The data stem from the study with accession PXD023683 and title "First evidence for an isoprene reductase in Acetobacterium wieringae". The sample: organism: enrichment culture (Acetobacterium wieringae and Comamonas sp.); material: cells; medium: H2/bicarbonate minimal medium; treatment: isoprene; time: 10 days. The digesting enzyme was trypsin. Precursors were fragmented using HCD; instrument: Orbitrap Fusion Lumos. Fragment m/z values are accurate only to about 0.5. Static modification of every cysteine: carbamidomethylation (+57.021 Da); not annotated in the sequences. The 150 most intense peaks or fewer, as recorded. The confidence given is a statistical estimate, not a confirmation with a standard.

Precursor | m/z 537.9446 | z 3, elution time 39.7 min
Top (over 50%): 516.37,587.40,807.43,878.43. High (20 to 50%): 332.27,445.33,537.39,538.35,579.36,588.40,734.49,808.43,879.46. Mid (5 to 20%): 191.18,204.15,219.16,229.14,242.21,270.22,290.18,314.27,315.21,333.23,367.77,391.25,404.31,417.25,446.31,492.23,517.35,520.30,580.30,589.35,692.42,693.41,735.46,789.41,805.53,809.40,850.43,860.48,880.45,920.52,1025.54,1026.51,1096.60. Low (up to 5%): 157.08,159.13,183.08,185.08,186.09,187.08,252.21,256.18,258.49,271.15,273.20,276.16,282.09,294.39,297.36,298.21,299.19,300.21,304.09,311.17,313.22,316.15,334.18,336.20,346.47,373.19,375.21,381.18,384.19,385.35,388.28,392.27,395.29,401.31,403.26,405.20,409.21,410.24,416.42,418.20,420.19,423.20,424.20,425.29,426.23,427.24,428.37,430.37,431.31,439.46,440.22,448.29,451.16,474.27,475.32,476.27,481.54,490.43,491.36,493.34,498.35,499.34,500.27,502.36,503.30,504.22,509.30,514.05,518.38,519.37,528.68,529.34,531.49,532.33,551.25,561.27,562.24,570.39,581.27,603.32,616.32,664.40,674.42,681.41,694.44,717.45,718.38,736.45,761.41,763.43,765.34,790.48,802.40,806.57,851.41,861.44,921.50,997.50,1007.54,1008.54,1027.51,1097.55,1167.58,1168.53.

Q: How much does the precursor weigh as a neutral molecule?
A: Mass (neutral) 1610.812 Da, computed as (m/z − 1.00728) × 3.

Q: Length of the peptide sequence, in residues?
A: Number of residues: 15.

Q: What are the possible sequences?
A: KFDGMLDAFAALQGK
P(correct): 99%
Also possible: none close

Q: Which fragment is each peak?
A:
204.15 y_2
276.16 b_2
314.27 y_3-H2O
315.21 y_3-NH3
332.27 y_3
367.77 y_7++
391.25 b_3
392.27 b_3 13C
445.33 y_4
446.31 y_4 13C
448.29 b_4
516.37 y_5
579.36 b_5
580.30 b_5 13C
587.40 y_6
588.40 y_6 13C
674.42 b_6-H2O
692.42 b_6
693.41 b_6 13C
734.49 y_7
735.46 y_7 13C
805.53 y_8
806.57 y_8 13C
807.43 b_7
808.43 b_7 13C
878.43 b_8
879.46 b_8 13C
920.52 y_9
921.50 y_9 13C
1025.54 b_9
1026.51 b_9 13C
1096.60 b_10
1097.55 b_10 13C
1167.58 b_11
1168.53 b_11 13C

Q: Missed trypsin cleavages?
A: It contains 1, located after K1.